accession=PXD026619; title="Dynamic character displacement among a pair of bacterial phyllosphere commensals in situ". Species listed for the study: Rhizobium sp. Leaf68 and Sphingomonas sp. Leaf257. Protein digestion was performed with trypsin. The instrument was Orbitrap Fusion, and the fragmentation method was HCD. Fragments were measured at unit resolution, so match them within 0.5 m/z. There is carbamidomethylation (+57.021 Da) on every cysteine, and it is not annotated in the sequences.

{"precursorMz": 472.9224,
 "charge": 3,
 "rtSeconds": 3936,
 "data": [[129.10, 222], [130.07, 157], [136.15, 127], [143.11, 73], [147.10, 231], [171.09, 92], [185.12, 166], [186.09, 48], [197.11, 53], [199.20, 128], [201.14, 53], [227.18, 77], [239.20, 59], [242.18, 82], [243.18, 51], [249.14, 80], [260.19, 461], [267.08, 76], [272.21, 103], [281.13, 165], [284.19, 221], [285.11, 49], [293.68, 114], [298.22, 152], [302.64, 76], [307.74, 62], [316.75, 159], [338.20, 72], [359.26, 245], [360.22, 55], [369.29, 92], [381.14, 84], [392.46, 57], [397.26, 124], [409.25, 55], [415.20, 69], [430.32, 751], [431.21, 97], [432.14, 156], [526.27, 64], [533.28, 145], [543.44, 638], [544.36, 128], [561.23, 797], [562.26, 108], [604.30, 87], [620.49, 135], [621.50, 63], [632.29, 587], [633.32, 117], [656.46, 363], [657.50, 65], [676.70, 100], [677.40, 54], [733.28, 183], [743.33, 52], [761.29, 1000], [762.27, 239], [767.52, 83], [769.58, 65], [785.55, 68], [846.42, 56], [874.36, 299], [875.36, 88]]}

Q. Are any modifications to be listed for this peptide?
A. No reportable modification.

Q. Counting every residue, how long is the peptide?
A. The peptide has 12 residues.

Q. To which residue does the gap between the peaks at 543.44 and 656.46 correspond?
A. That is a gap of 113.02, so it matches leucine or isoleucine (L/I) (residue mass 113.08).

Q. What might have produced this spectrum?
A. CRDEAELIAVLK (prob. 0.99)

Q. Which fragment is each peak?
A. b6 at 761.29, b4 at 561.23, y4 at 430.32, y5 at 543.44, b5 at 632.29, y2 at 260.19, y6 at 656.46, b7 at 874.36, y3 at 359.26, b6 isotope at 762.27, y1 at 147.10, y1-H2O at 129.10, b4^2 at 281.13, b5^2 at 316.75, b3 at 432.14, y5 isotope at 544.36, b5 isotope at 633.32, b4 isotope at 562.26, y5^2 or b4-H2O^2 at 272.21, y4 isotope at 431.21, b7 isotope at 875.36, b6^2 at 381.14, y7-H2O at 767.52, y2-H2O at 242.18, b3-NH3 at 415.20, y7 at 785.55, y6 isotope at 657.50, y3 isotope at 360.22, b6-H2O at 743.33